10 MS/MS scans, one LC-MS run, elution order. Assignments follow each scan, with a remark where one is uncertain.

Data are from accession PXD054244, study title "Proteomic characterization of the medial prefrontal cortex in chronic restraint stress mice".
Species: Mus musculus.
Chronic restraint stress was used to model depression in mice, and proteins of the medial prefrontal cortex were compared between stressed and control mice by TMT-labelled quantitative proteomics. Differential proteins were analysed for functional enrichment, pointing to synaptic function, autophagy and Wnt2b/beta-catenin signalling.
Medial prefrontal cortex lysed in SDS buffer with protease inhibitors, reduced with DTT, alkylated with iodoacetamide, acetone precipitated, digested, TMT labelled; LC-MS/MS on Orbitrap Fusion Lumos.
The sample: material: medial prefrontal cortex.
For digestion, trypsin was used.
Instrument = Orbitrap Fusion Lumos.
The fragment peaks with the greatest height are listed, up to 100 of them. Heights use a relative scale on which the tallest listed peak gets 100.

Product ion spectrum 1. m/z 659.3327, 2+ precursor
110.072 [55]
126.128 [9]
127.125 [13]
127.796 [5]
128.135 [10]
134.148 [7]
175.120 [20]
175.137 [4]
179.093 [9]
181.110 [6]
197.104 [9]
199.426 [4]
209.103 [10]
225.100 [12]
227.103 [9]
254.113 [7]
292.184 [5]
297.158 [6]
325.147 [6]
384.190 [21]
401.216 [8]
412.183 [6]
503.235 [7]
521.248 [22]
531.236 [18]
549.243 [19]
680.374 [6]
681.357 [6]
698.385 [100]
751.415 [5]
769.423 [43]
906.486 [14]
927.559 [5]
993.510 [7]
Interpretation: Q(-nh3)AAASHAPSLPER (70%)
Fragment ions: 110.072 -> imm. H, 175.120 -> y1, 181.110 -> internal HA-CO, 197.104 -> internal SH-CO, 209.103 -> internal HA, 225.100 -> internal SH, 227.103 -> internal PE, 254.113 -> b3, 297.158 -> a4, 325.147 -> b4, 384.190 -> y3-NH3, 401.216 -> y3, 412.183 -> b5, 521.248 -> a6, 531.236 -> b6-H2O, 549.243 -> b6, 680.374 -> y6-H2O, 681.357 -> y6-NH3, 698.385 -> y6, 751.415 -> y7-H2O, 769.423 -> y7, 906.486 -> y8, 993.510 -> y9

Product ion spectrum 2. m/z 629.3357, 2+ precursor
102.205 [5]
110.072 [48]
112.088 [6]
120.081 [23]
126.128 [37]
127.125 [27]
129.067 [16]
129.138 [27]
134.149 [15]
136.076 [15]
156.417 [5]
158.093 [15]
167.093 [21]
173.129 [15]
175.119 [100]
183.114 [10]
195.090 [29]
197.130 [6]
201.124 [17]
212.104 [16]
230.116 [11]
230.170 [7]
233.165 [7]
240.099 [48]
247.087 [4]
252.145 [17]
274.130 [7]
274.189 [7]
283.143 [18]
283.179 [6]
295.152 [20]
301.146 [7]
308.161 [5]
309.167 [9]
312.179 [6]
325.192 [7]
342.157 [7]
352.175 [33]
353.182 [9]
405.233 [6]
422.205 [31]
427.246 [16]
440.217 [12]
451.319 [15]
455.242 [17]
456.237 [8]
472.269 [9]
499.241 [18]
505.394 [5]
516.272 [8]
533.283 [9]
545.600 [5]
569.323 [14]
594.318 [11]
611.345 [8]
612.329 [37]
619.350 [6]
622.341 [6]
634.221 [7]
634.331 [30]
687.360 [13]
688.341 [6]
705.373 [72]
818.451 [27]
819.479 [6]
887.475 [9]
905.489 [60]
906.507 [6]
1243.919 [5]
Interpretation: QQ(-nh3)ISLATQMVR (55%); Q(-nh3)QISLATQMVR (20%)
Fragment ions, assuming the first: 112.088 -> imm. R-NH3, 158.093 -> y1-NH3, 173.129 -> internal IS-CO, 175.119 -> y1, 183.114 -> internal IS-H2O, 201.124 -> internal IS, 212.104 -> a2, 230.116 -> internal TQ, 240.099 -> b2, 274.189 -> y2, 325.192 -> a3, 353.182 -> b3, 405.233 -> y3, 422.205 -> b4-H2O, 440.217 -> b4, 533.283 -> y4, 634.331 -> y5, 687.360 -> y6-H2O, 688.341 -> y6-NH3, 705.373 -> y6, 818.451 -> y7, 887.475 -> y8-H2O, 905.489 -> y8

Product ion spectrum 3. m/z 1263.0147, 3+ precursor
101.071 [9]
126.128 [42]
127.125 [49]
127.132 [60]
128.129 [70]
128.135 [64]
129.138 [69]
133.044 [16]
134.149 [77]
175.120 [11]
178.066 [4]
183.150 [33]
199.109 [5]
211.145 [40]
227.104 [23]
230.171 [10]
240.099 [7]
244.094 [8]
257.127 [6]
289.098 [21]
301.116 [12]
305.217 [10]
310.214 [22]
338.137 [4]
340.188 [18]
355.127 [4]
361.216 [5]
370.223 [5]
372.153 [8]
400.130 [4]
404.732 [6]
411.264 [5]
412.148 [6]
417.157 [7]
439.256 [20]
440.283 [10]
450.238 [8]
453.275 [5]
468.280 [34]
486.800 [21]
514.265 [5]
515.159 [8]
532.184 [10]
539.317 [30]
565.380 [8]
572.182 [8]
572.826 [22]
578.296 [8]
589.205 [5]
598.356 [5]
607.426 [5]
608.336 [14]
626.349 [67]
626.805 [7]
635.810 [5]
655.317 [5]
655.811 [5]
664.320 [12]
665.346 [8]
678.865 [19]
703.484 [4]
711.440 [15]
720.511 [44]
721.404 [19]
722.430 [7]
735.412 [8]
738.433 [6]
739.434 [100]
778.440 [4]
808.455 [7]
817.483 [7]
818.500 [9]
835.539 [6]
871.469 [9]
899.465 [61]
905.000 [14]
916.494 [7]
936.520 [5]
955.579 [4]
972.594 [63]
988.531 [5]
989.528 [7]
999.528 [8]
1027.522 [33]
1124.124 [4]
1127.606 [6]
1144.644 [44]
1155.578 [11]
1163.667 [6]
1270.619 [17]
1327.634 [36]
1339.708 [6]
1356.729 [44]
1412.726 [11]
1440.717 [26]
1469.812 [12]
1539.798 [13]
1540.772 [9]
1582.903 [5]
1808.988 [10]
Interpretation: LSSLPQIPTPTLPPPPSEADFMLQVFQPSPSLTPR with an M+1 precursor (45%)
Fragment ions: 101.071 -> imm. Q, 175.120 -> y1, 598.356 -> a6, 608.336 -> b6-H2O, 626.349 -> b6, 678.865 -> y12^2+, 711.440 -> a7, 735.412 -> y13^2+, 739.434 -> b7, 1339.708 -> y12-NH3, 1356.729 -> y12, 1469.812 -> y13

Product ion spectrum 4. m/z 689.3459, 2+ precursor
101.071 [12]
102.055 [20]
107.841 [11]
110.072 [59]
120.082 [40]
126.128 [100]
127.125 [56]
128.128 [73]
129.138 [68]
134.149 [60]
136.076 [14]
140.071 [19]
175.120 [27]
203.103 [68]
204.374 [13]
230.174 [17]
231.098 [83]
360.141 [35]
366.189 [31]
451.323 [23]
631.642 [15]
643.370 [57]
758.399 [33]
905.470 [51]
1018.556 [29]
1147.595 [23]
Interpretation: TEELFDFLHAR (99%)
Specificity: one end was not made by the enzyme
Fragment ions: 102.055 -> imm. E, 110.072 -> imm. H, 120.082 -> imm. F, 175.120 -> y1, 203.103 -> a2, 231.098 -> b2, 360.141 -> b3, 366.189 -> y3-NH3, 643.370 -> y5, 758.399 -> y6, 905.470 -> y7, 1018.556 -> y8, 1147.595 -> y9

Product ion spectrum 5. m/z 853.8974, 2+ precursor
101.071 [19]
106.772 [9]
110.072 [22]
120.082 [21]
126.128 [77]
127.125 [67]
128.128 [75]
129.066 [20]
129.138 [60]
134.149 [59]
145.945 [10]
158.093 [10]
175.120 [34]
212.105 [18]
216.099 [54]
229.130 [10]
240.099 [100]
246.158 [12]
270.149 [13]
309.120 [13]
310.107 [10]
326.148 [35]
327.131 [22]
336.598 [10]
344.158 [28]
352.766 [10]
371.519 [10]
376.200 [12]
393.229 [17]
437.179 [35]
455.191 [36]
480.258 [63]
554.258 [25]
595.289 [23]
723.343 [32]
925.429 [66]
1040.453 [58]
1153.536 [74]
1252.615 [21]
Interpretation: QQSQ(-nh3)VLDAMQDSFAR (60%); QQ(-nh3)SQVLDAMQDSFAR (10%); Q(-nh3)QSQVLDAMQDSFAR (5%)
Fragment ions, assuming the first: 101.071 -> a1, 120.082 -> imm. F, 158.093 -> y1-NH3, 175.120 -> y1, 216.099 -> internal QS, 229.130 -> a2, 240.099 -> b2-NH3, 246.158 -> y2, 326.148 -> b3-H2O, 327.131 -> b3-NH3, 344.158 -> b3, 376.200 -> y3-NH3, 393.229 -> y3, 437.179 -> b4-H2O, 455.191 -> b4, 480.258 -> y4, 554.258 -> b5, 595.289 -> y5, 723.343 -> y6, 925.429 -> y8, 1040.453 -> y9, 1153.536 -> y10, 1252.615 -> y11

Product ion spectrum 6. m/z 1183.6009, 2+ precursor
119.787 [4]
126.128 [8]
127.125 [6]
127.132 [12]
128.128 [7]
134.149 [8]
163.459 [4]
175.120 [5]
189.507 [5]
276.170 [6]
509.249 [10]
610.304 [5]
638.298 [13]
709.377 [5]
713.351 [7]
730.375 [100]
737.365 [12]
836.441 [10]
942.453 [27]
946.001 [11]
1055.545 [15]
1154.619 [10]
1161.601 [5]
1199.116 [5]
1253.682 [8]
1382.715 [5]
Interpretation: TSLSSPPWQEVVLPDPVEETR (90%)
Fragment ions: 175.120 -> y1, 276.170 -> y2, 638.298 -> internal PPWQE, 713.351 -> y6-NH3, 730.375 -> y6, 737.365 -> internal PPWQEV, 942.453 -> y8, 946.001 -> y16^2+, 1055.545 -> y9, 1154.619 -> y10, 1253.682 -> y11, 1382.715 -> y12

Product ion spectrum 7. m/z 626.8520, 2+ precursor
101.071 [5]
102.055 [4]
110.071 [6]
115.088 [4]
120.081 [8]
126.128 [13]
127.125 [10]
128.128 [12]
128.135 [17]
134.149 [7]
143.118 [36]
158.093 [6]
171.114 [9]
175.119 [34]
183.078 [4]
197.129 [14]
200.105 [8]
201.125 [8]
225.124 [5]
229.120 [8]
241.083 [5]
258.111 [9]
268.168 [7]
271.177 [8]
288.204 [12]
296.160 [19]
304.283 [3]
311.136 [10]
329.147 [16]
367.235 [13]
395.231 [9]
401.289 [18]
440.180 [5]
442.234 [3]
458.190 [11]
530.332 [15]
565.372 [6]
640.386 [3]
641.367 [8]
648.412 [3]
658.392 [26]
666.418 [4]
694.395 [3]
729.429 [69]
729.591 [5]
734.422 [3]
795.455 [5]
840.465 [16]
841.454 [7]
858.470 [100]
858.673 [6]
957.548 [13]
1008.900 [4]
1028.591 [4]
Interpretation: Q(-nh3)IAVEAQEILR (75%)
Fragment ions: 101.071 -> imm. Q, 102.055 -> imm. E, 143.118 -> internal AV-CO, 158.093 -> y1-NH3, 171.114 -> internal AV, 175.119 -> y1, 197.129 -> a2, 200.105 -> internal AQ, 201.125 -> internal VE-CO, 225.124 -> b2, 229.120 -> internal VE, 258.111 -> internal QE, 268.168 -> a3, 271.177 -> y2-NH3, 288.204 -> y2, 296.160 -> b3, 311.136 -> internal EAQ-H2O, 329.147 -> internal EAQ, 367.235 -> a4, 395.231 -> b4, 401.289 -> y3, 442.234 -> internal AQEI, 458.190 -> internal EAQE, 530.332 -> y4, 640.386 -> y5-H2O, 641.367 -> y5-NH3, 658.392 -> y5, 729.429 -> y6, 840.465 -> y7-H2O, 858.470 -> y7, 957.548 -> y8

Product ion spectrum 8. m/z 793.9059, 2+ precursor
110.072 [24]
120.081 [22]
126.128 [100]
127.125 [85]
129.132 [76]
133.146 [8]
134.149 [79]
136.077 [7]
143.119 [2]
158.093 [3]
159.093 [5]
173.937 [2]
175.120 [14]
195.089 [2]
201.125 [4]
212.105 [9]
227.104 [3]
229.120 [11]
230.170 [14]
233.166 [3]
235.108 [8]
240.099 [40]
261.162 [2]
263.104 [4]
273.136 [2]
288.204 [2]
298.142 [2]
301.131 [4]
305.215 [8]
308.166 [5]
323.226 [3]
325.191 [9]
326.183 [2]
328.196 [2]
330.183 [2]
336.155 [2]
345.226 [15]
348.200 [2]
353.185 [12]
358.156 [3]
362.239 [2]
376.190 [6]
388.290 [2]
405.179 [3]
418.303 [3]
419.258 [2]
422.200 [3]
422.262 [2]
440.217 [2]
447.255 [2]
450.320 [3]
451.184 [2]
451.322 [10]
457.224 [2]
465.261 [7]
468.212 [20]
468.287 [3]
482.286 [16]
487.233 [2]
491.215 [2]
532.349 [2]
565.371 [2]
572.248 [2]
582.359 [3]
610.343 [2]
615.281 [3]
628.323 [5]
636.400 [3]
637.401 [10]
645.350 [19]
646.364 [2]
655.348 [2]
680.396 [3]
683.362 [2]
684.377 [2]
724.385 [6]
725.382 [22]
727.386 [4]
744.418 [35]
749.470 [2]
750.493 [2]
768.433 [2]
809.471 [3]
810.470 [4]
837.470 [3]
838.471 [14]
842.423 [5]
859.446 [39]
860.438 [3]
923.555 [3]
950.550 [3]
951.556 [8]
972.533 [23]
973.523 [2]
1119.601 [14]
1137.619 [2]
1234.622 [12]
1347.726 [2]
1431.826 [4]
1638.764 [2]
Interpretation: Q(-nh3)QIDFLDVYHGLR (35%); QQ(-nh3)IDFLDVYHGLR (35%)
Fragment ions, assuming the first: 110.072 -> imm. H, 120.081 -> imm. F, 136.077 -> imm. Y, 158.093 -> y1-NH3, 175.120 -> y1, 212.105 -> a2, 240.099 -> b2, 288.204 -> y2, 325.191 -> a3, 328.196 -> y3-NH3, 336.155 -> b3-NH3, 345.226 -> y3, 353.185 -> b3, 376.190 -> internal IDF, 440.217 -> a4, 451.184 -> b4-NH3, 457.224 -> internal VYHG, 465.261 -> y4-NH3, 468.212 -> b4, 482.286 -> y4, 491.215 -> internal DFLD, 615.281 -> b5, 628.323 -> y5-NH3, 645.350 -> y5, 727.386 -> y6-NH3, 744.418 -> y6, 842.423 -> y7-NH3, 859.446 -> y7, 972.533 -> y8, 1119.601 -> y9, 1234.622 -> y10

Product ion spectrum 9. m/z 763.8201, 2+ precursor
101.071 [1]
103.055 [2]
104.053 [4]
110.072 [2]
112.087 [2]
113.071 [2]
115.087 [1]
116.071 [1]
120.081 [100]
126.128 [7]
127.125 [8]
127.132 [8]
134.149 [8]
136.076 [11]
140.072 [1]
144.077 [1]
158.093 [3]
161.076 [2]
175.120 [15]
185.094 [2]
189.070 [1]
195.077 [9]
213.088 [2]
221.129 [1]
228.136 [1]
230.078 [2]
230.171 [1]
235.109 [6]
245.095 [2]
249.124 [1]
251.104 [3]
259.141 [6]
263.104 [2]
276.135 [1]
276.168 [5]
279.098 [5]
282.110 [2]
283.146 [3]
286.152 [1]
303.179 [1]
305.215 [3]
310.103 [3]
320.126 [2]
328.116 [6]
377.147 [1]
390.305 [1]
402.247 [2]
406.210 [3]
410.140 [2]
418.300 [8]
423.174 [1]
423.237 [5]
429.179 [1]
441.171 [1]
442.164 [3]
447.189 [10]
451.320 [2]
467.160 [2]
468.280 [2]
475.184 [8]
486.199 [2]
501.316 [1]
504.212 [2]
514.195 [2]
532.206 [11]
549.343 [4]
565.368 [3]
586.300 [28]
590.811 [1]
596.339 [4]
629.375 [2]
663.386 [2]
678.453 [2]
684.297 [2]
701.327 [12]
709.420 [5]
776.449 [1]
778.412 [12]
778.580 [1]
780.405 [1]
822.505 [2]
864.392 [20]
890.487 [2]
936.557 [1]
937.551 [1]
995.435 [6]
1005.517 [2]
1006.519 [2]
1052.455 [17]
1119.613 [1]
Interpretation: Q(-nh3)TDFGMYDYFTR (75%)
Fragment ions: 104.053 -> imm. M, 112.087 -> imm. R-NH3, 120.081 -> imm. F, 136.076 -> imm. Y, 158.093 -> y1-NH3, 161.076 -> internal GM-CO, 175.120 -> y1, 185.094 -> a2, 189.070 -> internal GM, 195.077 -> b2-H2O, 213.088 -> b2, 221.129 -> internal FT-CO, 235.109 -> internal DF-CO, 249.124 -> internal FT, 251.104 -> internal YD-CO, 259.141 -> y2-NH3, 263.104 -> internal DF, 276.168 -> y2, 279.098 -> internal YD, 310.103 -> b3-H2O, 320.126 -> internal DFG, 328.116 -> b3, 406.210 -> y3-NH3, 410.140 -> internal MYD, 423.237 -> y3, 442.164 -> internal YDY, 447.189 -> a4, 467.160 -> internal GMYD, 475.184 -> b4, 504.212 -> a5, 514.195 -> b5-H2O, 532.206 -> b5, 586.300 -> y4, 684.297 -> y5-NH3, 701.327 -> y5, 864.392 -> y6, 995.435 -> y7, 1052.455 -> y8

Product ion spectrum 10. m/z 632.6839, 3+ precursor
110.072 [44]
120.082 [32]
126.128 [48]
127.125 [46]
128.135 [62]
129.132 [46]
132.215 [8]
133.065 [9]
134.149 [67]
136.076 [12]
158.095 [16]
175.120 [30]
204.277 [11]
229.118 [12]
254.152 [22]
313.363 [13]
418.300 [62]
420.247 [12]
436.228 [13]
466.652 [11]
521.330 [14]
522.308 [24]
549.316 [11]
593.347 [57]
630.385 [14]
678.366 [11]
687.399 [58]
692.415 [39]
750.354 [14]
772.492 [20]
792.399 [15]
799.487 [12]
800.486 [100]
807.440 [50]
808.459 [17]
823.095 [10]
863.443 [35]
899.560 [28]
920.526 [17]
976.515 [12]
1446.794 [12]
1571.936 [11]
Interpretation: LGQHIENALLDVASLFR (99%)
Fragment ions: 110.072 -> imm. H, 120.082 -> imm. F, 158.095 -> y1-NH3, 175.120 -> y1, 436.228 -> b4, 522.308 -> y4, 549.316 -> b5, 593.347 -> y5, 678.366 -> b6, 692.415 -> y6, 792.399 -> b7, 807.440 -> y7, 863.443 -> b8, 920.526 -> y8, 976.515 -> b9